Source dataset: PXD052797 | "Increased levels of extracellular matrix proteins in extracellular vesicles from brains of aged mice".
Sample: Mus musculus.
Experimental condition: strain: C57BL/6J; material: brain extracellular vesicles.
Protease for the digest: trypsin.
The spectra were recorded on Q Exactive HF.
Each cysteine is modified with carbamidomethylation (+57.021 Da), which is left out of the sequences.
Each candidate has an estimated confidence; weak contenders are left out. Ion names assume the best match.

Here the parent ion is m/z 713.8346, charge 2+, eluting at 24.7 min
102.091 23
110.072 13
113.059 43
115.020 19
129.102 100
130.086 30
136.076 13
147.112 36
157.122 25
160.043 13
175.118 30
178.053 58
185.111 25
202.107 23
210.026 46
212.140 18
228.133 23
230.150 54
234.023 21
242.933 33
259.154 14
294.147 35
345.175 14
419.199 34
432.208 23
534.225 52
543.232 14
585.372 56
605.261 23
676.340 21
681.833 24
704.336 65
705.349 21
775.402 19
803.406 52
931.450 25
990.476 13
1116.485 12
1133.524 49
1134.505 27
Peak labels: y1 147.112; y2 294.147; b3 419.199; b4 534.225; b5 605.261; b6 704.336; b7 803.406; b8 931.450; b10 1133.524; y1-H2O 129.102; y1-NH3 130.086; y2-CH4SO 230.150; y3-CH4SO 345.175; y4-CH4SO 432.208; b10-NH3 1116.485; a6 676.340; prec-CH4SO^2 681.833
Ranked matches:
  RFDDAVVQSDM[Oxidation]K | almost certain
Chemical formula: C59H95N17O22S | Precursor error: -0.8 ppm | Cleavages seen: 8 of 11 | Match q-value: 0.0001 | Taxon: Mus musculus | Neutral mass: 1425.655 Da